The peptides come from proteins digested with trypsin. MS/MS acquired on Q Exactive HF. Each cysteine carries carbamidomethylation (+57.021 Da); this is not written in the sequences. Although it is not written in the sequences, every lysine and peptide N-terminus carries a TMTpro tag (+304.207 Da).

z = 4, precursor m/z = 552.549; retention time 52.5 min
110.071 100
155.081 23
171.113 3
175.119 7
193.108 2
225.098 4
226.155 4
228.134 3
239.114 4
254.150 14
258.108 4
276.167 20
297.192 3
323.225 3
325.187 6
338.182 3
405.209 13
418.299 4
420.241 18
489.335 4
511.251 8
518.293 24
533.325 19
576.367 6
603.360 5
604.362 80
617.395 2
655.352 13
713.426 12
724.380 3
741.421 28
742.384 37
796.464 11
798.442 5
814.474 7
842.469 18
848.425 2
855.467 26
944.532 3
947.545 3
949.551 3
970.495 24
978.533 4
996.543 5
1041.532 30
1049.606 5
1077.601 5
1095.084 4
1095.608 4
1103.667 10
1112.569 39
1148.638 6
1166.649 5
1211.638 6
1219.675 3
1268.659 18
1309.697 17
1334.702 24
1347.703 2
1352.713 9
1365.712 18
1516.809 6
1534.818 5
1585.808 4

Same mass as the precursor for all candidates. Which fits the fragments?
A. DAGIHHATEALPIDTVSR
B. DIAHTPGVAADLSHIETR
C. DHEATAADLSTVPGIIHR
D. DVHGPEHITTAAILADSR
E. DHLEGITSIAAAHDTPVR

DIAHTPGVAADLSHIETR, labeled B. Matched b and y ion counts: 3 for A, 22 for B, 2 for C, 2 for D and 3 for E.

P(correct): 99%
Interpreted peaks: 110.071 -> immonium H, 155.081 -> PG internal, 171.113 -> VA internal, 175.119 -> y(1), 225.098 -> SH internal, 228.134 -> GVA internal, 239.114 -> HT internal, 254.150 -> PGV internal, 258.108 -> AAD internal, 276.167 -> y(2), 325.187 -> PGVA internal, 338.182 -> LSH internal, 405.209 -> y(3), 420.241 -> b(1), 511.251 -> PGVAAD internal, 518.293 -> y(4), 533.325 -> b(2), 576.367 -> a(3), 604.362 -> b(3), 655.352 -> y(5), 713.426 -> a(4), 724.380 -> y(6)-H2O, 741.421 -> b(4), 742.384 -> y(6), 814.474 -> a(5), 842.469 -> b(5), 855.467 -> y(7), 970.495 -> y(8), 978.533 -> b(7)-H2O, 996.543 -> b(7), 1041.532 -> y(9), 1077.601 -> b(8)-H2O, 1095.608 -> b(8), 1112.569 -> y(10), 1148.638 -> b(9)-H2O, 1166.649 -> b(9), 1211.638 -> y(11), 1219.675 -> b(10)-H2O, 1268.659 -> y(12), 1334.702 -> b(11)-H2O, 1347.703 -> y(13)-H2O, 1352.713 -> b(11), 1365.712 -> y(13), 1534.818 -> b(13)-H2O, 1585.808 -> y(15)-H2O